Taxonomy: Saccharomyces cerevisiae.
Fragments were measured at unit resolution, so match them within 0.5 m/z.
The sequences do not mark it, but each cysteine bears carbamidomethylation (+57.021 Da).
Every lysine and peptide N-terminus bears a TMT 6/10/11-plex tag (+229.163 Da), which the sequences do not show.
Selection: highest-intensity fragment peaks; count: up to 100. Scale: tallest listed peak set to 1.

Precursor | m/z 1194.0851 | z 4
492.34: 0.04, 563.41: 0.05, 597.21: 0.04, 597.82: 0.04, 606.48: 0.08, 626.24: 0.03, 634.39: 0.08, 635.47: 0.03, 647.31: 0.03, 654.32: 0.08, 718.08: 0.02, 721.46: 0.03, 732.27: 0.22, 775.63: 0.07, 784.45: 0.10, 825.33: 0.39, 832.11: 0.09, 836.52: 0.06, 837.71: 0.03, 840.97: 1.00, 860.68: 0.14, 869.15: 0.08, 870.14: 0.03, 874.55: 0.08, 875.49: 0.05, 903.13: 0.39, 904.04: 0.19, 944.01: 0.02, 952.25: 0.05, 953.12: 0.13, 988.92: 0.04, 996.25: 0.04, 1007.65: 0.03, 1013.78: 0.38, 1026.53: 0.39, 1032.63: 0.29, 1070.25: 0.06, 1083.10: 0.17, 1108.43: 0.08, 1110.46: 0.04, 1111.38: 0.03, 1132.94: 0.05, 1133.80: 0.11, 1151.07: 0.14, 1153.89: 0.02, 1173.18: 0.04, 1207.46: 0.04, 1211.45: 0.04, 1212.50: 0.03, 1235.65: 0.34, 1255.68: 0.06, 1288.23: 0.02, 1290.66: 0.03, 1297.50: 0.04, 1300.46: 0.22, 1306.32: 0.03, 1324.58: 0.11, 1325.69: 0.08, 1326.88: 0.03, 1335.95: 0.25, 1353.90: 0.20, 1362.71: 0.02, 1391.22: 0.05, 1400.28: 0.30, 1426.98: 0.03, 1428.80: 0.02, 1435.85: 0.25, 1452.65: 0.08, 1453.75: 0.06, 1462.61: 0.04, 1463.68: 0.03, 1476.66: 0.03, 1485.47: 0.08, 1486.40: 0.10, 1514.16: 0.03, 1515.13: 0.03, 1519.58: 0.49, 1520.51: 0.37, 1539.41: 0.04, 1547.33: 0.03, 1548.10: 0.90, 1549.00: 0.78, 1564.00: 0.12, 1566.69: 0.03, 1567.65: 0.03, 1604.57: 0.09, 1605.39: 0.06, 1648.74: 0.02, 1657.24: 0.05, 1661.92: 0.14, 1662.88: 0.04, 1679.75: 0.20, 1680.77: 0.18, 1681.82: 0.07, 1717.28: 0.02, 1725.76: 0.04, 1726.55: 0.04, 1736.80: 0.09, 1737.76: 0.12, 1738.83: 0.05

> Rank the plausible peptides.
VYAASDCNTLQNLGPAAEAEGFTIFVGVWPTDDSHYAAEK, 99%

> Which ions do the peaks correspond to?
- 492.34: b2
- 563.41: b3
- 634.39: b4
- 635.47: b4 iso1
- 647.31: y4
- 721.46: b5
- 825.33: y12(2+)
- 836.52: b6
- 837.71: b6 iso1
- 903.13: y14(2+)
- 1110.46: b8
- 1111.38: b8 iso1
- 1211.45: b9
- 1212.50: b9 iso1
- 1324.58: b10
- 1325.69: b10 iso1
- 1452.65: b11
- 1453.75: b11 iso1
- 1462.61: y11
- 1463.68: y11 iso1
- 1485.47: b26(2+)
- 1519.58: y26(2+)
- 1548.10: y27(2+)
- 1566.69: b12
- 1567.65: b12 iso1
- 1604.57: y28(2+)
- 1648.74: y12
- 1679.75: b13
- 1680.77: b13 iso1
- 1736.80: b14
- 1737.76: b14 iso1

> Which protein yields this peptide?
Glucan 1,3-beta-glucosidase (BGL2, P15703), residues 62 to 101.

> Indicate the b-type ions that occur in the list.
b2, b3, b4, b5, b6, b8, b9, b10, b11, b12, b13, b14 and b26.

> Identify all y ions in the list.
y4, y11, y12, y14, y26, y27 and y28.

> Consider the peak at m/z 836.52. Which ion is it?
The peak at m/z 836.52 is assigned to b6, which represents the first 6 residues (VYAASD), charge 1+.